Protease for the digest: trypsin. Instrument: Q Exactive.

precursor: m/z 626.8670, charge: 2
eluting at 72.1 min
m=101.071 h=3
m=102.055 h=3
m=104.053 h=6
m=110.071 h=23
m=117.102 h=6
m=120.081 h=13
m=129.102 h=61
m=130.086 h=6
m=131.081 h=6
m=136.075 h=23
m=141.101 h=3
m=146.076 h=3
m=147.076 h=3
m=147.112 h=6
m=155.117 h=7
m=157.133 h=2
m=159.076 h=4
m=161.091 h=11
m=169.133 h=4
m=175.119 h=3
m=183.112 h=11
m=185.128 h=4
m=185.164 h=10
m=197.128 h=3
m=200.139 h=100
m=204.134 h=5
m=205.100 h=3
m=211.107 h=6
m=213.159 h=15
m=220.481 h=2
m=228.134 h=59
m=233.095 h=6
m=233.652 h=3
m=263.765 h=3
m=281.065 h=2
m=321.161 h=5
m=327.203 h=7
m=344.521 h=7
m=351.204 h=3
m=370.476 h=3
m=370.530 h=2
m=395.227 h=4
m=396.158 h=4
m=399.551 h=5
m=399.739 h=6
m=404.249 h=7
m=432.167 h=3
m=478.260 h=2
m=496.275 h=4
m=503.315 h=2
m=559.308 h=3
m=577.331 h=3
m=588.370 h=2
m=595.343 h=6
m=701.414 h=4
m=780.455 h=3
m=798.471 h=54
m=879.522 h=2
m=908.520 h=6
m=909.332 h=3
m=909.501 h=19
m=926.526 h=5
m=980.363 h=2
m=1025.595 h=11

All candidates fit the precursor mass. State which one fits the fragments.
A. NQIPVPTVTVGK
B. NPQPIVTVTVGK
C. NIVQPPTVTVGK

Chosen: C (NIVQPPTVTVGK).

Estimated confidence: 99%
Labelled peaks:
| m/z | ion |
|---|---|
| 147.112 | y1+ |
| 204.134 | y2+ |
| 404.249 | y4+ |
| 503.315 | y5+ |
| 701.414 | y7+ |
| 798.471 | y8+ |
| 399.739 | y8++ |
| 926.526 | y9+ |
| 1025.595 | y10+ |
| 228.134 | b2+ |
| 327.203 | b3+ |
| 129.102 | y1-H2O+ |
| 130.086 | y1-NH3+ |
| 780.455 | y8-H2O+ |
| 908.520 | y9-H2O+ |
| 909.501 | y9-NH3+ |
| 211.107 | b2-NH3+ |
| 200.139 | a2+ |
| 185.164 | int IV-CO |
| 213.159 | int IV |
| 395.227 | int PPTV |
| 496.275 | int PPTVT |
| 595.343 | int PPTVTV |
| 101.071 | immonium Q |